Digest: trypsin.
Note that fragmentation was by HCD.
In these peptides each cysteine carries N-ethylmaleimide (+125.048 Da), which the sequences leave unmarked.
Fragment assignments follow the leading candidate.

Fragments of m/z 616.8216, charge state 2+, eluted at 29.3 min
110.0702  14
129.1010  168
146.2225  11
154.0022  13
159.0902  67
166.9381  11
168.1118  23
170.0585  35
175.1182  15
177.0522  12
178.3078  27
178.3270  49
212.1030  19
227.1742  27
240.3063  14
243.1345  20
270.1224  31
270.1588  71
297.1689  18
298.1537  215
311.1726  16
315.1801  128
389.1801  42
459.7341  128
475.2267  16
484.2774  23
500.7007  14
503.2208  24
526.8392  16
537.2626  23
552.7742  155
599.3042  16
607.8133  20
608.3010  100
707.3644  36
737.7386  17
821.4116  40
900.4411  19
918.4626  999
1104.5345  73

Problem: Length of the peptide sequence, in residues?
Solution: 11 residues long.

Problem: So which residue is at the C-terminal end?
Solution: The residue is arginine (R).

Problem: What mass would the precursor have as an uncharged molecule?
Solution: 1231.629 Da, i.e. (m/z − 1.00728) × 2.

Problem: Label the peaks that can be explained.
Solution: y1 +R (175.12) | y5 (537.26) | y6 +A (608.30) | y7 +V (707.36) | y8 +N (821.41) | y9 +P (918.46) | y9++ (459.73) | y10 +W (1104.53) | y10++ (552.77) | b2 +KW (315.18) | y9-H2O (900.44) | b2-H2O (297.17) | b2-NH3 (298.15) | precursor-H2O++ (607.81) | int PN (212.10) | int PNV (311.17) | imm W (159.09)

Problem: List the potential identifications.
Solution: KWPNVASTSSR, 0.99

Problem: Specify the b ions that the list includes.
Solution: b2.